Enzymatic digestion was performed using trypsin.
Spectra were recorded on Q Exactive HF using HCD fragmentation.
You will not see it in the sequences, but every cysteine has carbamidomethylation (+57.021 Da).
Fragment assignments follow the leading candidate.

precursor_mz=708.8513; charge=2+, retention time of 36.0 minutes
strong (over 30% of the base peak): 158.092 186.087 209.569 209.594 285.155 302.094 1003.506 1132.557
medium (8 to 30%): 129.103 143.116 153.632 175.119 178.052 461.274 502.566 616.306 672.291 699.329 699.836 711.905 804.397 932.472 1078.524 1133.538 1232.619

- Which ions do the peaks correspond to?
  461.274  y4+
804.397  y7+
932.472  y8+
1003.506  y9+
1132.557  y10+
616.306  y11++
186.087  b2+
285.155  b3+
129.103  y1-H2O+
158.092  a2+
699.836  p-H2O++

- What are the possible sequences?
  NAVEAQIDDEGKK (prob. 0.99)

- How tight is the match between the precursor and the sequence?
  The computed m/z is 708.8519; the error is therefore -0.8 ppm.

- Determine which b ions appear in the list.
  b2 and b3.

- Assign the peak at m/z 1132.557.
  For m/z 1132.557, the assignment is y10+: the last 10 residues (EAQIDDEGKK), charge 1+.